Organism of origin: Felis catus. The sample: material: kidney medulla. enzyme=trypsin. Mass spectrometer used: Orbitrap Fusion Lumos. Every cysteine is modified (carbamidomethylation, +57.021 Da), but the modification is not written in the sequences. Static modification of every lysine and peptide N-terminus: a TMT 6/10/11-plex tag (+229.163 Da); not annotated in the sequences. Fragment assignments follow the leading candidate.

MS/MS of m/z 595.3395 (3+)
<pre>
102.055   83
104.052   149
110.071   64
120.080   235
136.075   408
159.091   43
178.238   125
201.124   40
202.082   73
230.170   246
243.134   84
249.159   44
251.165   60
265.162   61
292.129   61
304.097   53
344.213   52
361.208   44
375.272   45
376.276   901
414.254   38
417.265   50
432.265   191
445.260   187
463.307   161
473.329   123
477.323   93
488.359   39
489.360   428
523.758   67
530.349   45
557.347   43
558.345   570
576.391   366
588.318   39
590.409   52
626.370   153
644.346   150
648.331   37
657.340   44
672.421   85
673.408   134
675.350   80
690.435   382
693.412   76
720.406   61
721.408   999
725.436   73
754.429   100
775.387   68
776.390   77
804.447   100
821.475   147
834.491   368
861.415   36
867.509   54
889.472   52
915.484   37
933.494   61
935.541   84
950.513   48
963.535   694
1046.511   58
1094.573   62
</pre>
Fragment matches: y1 +K at 376.276; y2 +L at 489.360; y3 +S at 576.391; y4 +N at 690.435; y5 +M at 821.475; y6 +E at 950.513; b1 +N at 344.213; b2 +T at 445.260; b3 +L at 558.345; b4 +Y at 721.408; b5 +L at 834.491; b6 +E at 963.535; b7 +M at 1094.573; y4-H2O at 672.421; y4-NH3 at 673.408; y5-NH3 at 804.447; y6-NH3 at 933.494; a2 at 417.265; a3 at 530.349; a4 at 693.412; a6 at 935.541; internal SL at 201.124; internal NS at 202.082; internal LE at 243.134; imm(E) at 102.055; imm(M) at 104.052; imm(Y) at 136.075; whole tag at 230.170
Top candidate: NTLYLEMNSLK (almost certain, 99%)
Modified residues: only the fixed ones; Chemical formula: C74[13C]8H136N16[15N]2O23S; Theoretical neutral mass: 1782.9956 Da; Mass error: +0.6 ppm; Share of listed intensity explained: 71%; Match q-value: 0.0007; From protein: IgH variable region (A0A291NGW7); Position in protein: 96-106; Neutral mass: 1782.997 Da; Stretches of unproven order: none